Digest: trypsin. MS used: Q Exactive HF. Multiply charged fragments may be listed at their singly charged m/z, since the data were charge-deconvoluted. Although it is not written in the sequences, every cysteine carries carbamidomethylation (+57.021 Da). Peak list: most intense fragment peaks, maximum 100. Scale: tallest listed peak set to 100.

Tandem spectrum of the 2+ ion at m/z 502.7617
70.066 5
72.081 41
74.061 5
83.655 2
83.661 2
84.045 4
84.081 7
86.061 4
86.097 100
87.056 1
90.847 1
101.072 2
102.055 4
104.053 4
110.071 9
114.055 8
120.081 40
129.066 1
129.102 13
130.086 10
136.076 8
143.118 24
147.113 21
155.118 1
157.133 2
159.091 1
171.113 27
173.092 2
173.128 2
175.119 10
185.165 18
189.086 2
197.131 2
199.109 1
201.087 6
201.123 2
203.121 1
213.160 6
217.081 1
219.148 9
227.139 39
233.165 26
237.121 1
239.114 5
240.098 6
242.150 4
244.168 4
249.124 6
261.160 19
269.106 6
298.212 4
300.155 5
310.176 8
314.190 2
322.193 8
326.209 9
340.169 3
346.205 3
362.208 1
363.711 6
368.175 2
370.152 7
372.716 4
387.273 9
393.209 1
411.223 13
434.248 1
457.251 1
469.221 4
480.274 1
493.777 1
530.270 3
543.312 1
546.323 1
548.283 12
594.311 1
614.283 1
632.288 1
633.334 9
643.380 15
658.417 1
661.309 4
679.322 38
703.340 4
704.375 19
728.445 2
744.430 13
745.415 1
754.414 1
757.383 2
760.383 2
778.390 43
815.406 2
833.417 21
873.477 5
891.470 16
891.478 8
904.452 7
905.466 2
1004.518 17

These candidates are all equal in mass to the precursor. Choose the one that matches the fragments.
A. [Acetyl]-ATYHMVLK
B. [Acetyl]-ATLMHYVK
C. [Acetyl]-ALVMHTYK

Option C: [Acetyl]-ALVMHTYK. The matched b and y ions number 4 for A, 3 for B and 13 for C.

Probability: 90%
Fragment ions: 86.097 L/I immonium, 778.390 y6, 72.081 V immonium, 227.139 b2, 679.322 y5, 147.113 y1, 185.165 int LV-CO, 1004.518 parent, 129.102 y1-H2O, 411.223 y3, 548.283 y4, 130.086 y1-NH3, 326.209 b3, 110.071 H immonium, 891.478 y7, 310.176 y2, 114.055 b1, 136.076 Y immonium, 84.081 K-NH3 immonium, 370.152 int MHT, 269.106 int MH, 213.160 int LV, 74.061 T immonium, 239.114 int HT, 86.061 a1, 661.309 y5-H2O, 298.212 a3, 469.221 int VMHT, 104.053 M immonium, 530.270 y4-H2O, 340.169 y5 2+, 760.383 y6-H2O, 368.175 int VMH, 457.251 b4, 594.311 b5, 393.209 y3-H2O